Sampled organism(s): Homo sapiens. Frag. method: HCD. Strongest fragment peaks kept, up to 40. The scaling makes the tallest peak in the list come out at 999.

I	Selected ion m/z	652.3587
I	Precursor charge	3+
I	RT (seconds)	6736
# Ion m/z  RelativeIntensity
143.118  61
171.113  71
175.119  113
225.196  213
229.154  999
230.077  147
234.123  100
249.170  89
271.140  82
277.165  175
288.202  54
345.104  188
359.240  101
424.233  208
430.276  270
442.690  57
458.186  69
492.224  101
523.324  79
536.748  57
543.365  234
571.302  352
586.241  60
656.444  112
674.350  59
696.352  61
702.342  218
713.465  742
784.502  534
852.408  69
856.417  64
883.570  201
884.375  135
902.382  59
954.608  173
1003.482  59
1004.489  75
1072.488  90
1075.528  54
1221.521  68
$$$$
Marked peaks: y1 175.119 | y2 288.202 | y3 359.240 | y4 430.276 | y5 543.365 | y6 656.444 | y7 713.465 | y8 784.502 | y9 883.570 | y10 954.608 | b2 230.077 | b3 345.104 | b4 458.186 | b5 586.241 | b9 902.382 | b11 1072.488 | b9-H2O 884.375 | internal VA-CO 143.118 | internal VA 171.113
Sequence: NDDIQGTASVAVAGLLAALR
Posterior probability: 70%
Other candidates: NDDIQGTASVAVAGILAALR 25%